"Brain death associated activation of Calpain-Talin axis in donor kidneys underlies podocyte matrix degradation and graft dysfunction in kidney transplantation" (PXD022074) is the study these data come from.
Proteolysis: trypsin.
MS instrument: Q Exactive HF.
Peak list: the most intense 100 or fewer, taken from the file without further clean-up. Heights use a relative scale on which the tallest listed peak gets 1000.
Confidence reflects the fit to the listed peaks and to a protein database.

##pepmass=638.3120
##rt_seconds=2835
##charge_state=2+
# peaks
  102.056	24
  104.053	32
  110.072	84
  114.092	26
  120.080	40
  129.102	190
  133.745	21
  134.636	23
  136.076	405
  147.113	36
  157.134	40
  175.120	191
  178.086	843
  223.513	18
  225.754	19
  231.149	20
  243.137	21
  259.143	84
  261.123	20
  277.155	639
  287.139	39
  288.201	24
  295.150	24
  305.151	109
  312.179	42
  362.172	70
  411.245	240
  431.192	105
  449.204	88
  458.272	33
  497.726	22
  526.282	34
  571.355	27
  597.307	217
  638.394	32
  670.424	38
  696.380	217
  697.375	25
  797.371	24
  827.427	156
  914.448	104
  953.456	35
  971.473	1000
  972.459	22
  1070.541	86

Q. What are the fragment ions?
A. 104.053 (Imm-M), 110.072 (Imm-H), 136.076 (Imm-Y), 175.120 (y(1)), 178.086 (a(1)), 277.155 (a(2)), 287.139 (b(2)-H2O), 295.150 (y(2)-NH3), 305.151 (b(2)), 312.179 (y(2)), 362.172 (b(3)), 411.245 (y(3)), 431.192 (b(4)-H2O), 449.204 (b(4)), 597.307 (y(5)), 696.380 (y(6)), 827.427 (y(7)), 914.448 (y(8)), 953.456 (y(9)-H2O), 971.473 (y(9)), 1070.541 (y(10))

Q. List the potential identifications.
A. (ac)-YVGSMVADVHR [0.85]

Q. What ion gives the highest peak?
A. The peak at m/z 971.473 comes from y(9), that is, the last 9 residues (GSMVADVHR), charge 1+.

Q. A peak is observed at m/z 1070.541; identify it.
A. The peak at m/z 1070.541 belongs to y(10), i.e. the last 10 residues (VGSMVADVHR), charge 1+.

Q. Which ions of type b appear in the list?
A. b2, b3 and b4.